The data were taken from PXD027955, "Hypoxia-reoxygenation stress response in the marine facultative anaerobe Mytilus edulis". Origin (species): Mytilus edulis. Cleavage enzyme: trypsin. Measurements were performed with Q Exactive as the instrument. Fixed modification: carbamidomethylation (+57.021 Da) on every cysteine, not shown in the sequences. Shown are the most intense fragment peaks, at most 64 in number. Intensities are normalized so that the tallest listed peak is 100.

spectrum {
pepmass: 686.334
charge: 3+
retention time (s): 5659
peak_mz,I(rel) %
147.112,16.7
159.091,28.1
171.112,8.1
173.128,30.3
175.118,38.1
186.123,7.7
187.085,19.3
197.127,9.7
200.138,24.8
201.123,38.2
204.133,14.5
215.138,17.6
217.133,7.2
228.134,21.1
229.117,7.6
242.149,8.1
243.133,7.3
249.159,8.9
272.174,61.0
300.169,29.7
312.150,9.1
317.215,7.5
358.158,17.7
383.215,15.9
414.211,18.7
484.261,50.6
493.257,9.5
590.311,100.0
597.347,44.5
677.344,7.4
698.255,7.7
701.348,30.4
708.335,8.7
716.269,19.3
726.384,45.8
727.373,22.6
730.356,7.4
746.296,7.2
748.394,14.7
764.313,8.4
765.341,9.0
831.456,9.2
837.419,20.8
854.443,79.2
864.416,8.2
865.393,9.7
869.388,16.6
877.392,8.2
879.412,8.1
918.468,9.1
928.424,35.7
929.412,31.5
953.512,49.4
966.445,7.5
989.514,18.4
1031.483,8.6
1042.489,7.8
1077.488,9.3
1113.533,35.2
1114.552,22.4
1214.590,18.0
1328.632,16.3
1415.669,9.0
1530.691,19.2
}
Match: LWNLDSNTCVQEITAHR (99%)
Modifications: only the fixed ones
Theoretical neutral mass: 2055.9796 Da
Intensity explained: 55%
Backbone bonds with an ion: 14 of 16
Measured neutral mass: 2055.980 Da
Order not fixed by the main ion series: L1-W2, A15-H16
Interpreted peaks: y(1) at 175.118 | y(3) at 383.215 | y(4) at 484.261 | y(5) at 597.347 | y(6) at 726.384 | y(7) at 854.443 | y(8) at 953.512 | y(9) at 1113.533 | y(10) at 1214.590 | y(11) at 1328.632 | y(12) at 1415.669 | y(12)^2 at 708.335 | y(13) at 1530.691 | y(15)^2 at 879.412 | b(2) at 300.169 | b(3) at 414.211 | y(7)-NH3 at 837.419 | a(2) at 272.174 | int IT-H2O at 197.127 | int NL-CO at 200.138 | int LD-CO at 201.123 | int IT at 215.138 | int NL at 228.134 | int LD at 229.117 | int EI at 243.133 | imm(W) at 159.091